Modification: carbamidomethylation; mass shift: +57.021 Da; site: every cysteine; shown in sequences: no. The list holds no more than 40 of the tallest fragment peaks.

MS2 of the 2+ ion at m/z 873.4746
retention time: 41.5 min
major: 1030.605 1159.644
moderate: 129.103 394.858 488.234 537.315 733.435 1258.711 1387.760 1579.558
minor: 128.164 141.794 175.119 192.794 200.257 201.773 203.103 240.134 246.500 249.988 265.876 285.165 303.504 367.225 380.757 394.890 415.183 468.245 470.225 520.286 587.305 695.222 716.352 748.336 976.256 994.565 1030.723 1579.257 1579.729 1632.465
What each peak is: 175.12 (y(1)), 537.32 (y(5)), 733.44 (y(7)), 1030.61 (y(10)), 1159.64 (y(11)), 1258.71 (y(12)), 1387.76 (y(13)), 488.23 (b(4)), 587.31 (b(5)), 716.35 (b(6)), 520.29 (y(5)-NH3), 470.23 (b(4)-H2O), 203.10 (a(2))
First choice: TEKEVEPSLPVPPAPR
Probability: 90%
Mods: none | Error: -0.7 ppm | Intensity explained: 65% | Bond coverage: 7 of 15 | Taxon: Schistosoma mansoni | Order not shown by the fragments: T1-K3, P7-L9, P10-V11, P12-P15

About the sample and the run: The sample is from Schistosoma mansoni. Experimental condition: material: esophageal fragment; time: adult, 45 days after mouse infection. The digest was prepared with trypsin.